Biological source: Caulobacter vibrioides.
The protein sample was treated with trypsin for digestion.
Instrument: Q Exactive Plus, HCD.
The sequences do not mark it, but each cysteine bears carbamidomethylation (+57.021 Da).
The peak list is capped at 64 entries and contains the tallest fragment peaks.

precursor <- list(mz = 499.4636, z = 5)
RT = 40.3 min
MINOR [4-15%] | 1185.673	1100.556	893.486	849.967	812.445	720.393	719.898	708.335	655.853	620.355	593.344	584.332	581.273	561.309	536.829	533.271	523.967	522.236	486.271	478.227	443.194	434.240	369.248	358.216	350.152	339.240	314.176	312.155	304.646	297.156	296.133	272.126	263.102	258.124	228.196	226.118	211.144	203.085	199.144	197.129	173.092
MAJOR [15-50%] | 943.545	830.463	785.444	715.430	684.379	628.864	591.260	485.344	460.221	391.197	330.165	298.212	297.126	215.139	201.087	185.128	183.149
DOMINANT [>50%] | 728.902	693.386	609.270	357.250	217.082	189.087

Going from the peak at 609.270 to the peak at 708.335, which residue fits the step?
Gap 99.065: valine (V), residue mass 99.068.

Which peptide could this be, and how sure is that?
KFDMSVSELAEANKLDTEKPLK (very strong)

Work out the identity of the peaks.
ion	m/z
int AE-CO	173.092
int PL-CO	183.149
int LA	185.128
int SE-CO	189.087
int AE	201.087
int PL	211.144
int SE	217.082
int FD	263.102
int AEA	272.126
b5-H2O^2+	296.133
int SEL-H2O	312.155
int SEL	330.165
y3-H2O	339.240
y3	357.250
y6^2+	358.216
b3	391.197
y4	485.344
y13^3+	486.271
b4	522.236
y14^3+	523.967
a5	581.273
b5-H2O	591.260
y10^2+	593.344
b5	609.270
y11-NH3^2+	620.355
y11^2+	628.864
y12-H2O^2+	684.379
y12^2+	693.386
b6	708.335
y6	715.430
y13-H2O^2+	719.898
y13-NH3^2+	720.393
y13^2+	728.902
y14^2+	785.444
y7-H2O	812.445
y7	830.463
y15^2+	849.967
y16^2+	893.486
y8	943.545
y20-H2O^2+	1100.556
y10	1185.673

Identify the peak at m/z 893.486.
m/z 893.486 represents y16^2+, namely the last 16 residues (SELAEANKLDTEKPLK), charge 2+.

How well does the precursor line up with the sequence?
The calculated m/z equals 499.4639; accordingly, the error equals -0.6 ppm.